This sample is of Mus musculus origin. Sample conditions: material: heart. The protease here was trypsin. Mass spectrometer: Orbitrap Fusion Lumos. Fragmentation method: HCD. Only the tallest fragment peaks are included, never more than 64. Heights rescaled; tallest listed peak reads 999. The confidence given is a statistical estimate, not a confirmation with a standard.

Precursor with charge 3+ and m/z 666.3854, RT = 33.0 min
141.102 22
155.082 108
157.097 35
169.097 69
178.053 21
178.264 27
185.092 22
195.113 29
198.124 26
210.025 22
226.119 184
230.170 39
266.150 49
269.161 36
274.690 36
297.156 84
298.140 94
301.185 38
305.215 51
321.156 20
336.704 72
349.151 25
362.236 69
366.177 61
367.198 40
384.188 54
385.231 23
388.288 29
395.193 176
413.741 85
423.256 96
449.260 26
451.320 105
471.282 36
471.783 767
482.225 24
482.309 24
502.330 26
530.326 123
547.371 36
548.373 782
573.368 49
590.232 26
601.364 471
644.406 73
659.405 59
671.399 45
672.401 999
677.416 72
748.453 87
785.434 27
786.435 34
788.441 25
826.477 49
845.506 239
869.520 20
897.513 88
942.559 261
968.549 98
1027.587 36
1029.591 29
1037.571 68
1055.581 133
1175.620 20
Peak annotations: 141.102 [int. PA-CO], 155.082 [int. PG], 157.097 [int. SP-CO], 169.097 [int. PA], 185.092 [int. SP], 195.113 [int. PP], 226.119 [int. APG], 266.150 [int. PPA], 274.690 [y2++], 297.156 [int. AAPG], 298.140 [int. PAE], 305.215 [cleaved tag], 362.236 [b1], 384.188 [int. PGAAS], 395.193 [int. PPAE], 423.256 [y5++], 451.320 [y1], 471.783 [y6++], 502.330 [a3], 530.326 [b3], 548.373 [y2], 573.368 [a4], 601.364 [b4], 644.406 [a5], 659.405 [y3-H2O], 672.401 [b5], 677.416 [y3], 748.453 [y4], 826.477 [b7], 845.506 [y5], 869.520 [a8], 897.513 [b8], 942.559 [y6], 968.549 [b9], 1027.587 [a10], 1029.591 [y7], 1037.571 [b10-H2O], 1055.581 [b10]
Proposed peptide: (+304.21)-GPAAAPGAASPPAEPK(+304.21)
Confidence: almost certain
Mass error: +5.3 ppm
Share of listed intensity explained: 87%
Bonds covered: 13 of 15
Species: Mus musculus
Measured neutral mass: 1996.134 Da
Order taken from the database: P2-A3, P6-G7